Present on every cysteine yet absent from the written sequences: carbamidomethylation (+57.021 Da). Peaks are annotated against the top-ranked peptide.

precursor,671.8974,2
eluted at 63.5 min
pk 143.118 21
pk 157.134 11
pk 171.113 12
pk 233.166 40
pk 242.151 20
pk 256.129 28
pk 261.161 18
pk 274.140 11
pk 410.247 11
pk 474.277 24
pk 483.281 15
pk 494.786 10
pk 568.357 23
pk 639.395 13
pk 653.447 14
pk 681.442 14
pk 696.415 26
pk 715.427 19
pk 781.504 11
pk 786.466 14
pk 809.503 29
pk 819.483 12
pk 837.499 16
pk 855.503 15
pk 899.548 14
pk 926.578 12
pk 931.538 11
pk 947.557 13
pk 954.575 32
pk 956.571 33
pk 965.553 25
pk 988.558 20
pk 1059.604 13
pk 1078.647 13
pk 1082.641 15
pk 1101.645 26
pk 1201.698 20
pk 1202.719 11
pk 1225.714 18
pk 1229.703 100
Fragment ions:
- y2 +NK, 261.16
- y8, 988.56
- y8++, 494.79
- y9 +I, 1101.65
- b2 +QL, 242.15
- b9, 1082.64
- b7-NH3, 837.50
Top hit: QLIKSQRVQ[Deamidated]NK (about even); or QLIKSQ[Deamidated]RVQNK (about even)
Source protein: Phosphatidylinositol 3,4,5-trisphosphate 5-phosphatase 2 (INPPL1, O15357); Protein's organism: Homo sapiens

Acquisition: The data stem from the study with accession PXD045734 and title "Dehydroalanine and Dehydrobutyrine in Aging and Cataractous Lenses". The sample was taken from Homo sapiens. Digestion was done with trypsin. Instrument: Q Exactive, HCD.